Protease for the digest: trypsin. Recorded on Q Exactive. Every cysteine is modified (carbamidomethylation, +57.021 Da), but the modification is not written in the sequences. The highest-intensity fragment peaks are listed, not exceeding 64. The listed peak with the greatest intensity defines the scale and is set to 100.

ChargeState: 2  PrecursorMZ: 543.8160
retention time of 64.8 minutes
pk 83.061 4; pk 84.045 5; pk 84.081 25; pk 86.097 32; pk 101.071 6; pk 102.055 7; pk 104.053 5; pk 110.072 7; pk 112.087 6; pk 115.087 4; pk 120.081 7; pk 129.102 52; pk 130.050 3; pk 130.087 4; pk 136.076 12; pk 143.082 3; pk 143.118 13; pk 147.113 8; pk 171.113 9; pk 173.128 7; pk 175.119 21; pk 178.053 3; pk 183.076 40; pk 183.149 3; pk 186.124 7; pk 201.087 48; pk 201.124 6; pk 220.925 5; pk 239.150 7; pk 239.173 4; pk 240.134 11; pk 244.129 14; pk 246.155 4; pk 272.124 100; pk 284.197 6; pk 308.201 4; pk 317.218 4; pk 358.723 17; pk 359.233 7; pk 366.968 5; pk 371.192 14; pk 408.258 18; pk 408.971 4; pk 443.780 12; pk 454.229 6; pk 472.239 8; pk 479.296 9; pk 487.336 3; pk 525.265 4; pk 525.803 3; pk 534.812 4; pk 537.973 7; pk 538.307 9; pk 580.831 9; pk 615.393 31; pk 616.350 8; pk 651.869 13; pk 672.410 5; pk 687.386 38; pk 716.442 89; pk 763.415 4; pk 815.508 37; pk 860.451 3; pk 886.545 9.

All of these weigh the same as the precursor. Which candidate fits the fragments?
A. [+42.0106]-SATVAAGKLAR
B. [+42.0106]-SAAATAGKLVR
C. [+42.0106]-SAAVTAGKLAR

Answer: C
b and y ions matched in the spectrum: 12 for A, 9 for B and 17 for C.

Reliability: 0.99
Matched peaks: 84.08 -> K-NH3 immonium | 86.10 -> L/I immonium | 102.06 -> a1 | 112.09 -> R-NH3 immonium | 115.09 -> int(AA-CO) | 130.05 -> b1 | 143.08 -> int(AA) | 143.12 -> int(AV-CO) | 171.11 -> int(AV) | 173.13 -> int(VT-CO) | 175.12 -> y1 | 183.08 -> b2-H2O | 186.12 -> int(GK) | 201.09 -> b2 | 201.12 -> int(VT) | 244.13 -> a3 | 246.16 -> y2 | 272.12 -> b3 | 308.20 -> y6 2+ | 358.72 -> y7 2+ | 371.19 -> b4 | 408.26 -> y8 2+ | 443.78 -> y9 2+ | 454.23 -> b5-H2O | 472.24 -> b5 | 479.30 -> y10 2+ | 487.34 -> y4 | 525.27 -> b6-H2O | 534.81 -> p-H2O 2+ | 615.39 -> y6 | 716.44 -> y7 | 815.51 -> y8 | 886.55 -> y9